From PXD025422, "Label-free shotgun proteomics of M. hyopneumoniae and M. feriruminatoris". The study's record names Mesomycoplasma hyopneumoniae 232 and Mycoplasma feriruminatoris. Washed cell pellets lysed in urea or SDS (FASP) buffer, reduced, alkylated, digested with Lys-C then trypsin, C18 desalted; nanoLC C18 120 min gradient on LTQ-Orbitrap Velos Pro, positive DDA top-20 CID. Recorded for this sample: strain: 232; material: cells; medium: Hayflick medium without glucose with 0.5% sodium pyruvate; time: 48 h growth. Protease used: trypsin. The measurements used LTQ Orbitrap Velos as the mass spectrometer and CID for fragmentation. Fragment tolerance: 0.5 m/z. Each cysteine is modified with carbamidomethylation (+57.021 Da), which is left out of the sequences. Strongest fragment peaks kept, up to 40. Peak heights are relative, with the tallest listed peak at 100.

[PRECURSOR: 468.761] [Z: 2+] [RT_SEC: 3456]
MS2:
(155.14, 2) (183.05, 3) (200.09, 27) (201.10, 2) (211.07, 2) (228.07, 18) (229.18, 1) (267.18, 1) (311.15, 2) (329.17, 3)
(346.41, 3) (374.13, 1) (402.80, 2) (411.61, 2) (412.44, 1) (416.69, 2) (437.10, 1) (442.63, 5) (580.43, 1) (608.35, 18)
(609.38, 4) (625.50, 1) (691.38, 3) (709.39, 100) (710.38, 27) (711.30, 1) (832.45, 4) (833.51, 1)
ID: NITFSNLK
P(correct): 0.99
Explained intensity: 86% | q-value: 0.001 | Observed mass: 935.507 Da
Fragment annotation: {"y5": 608.35, "y6": 709.39, "y7++": 411.61, "b2": 228.07, "b3": 329.17, "y6-H2O": 691.38, "y6-H2O++": 346.41, "a2": 200.09, "y5 M+1": 609.38, "y6 M+1": 710.38}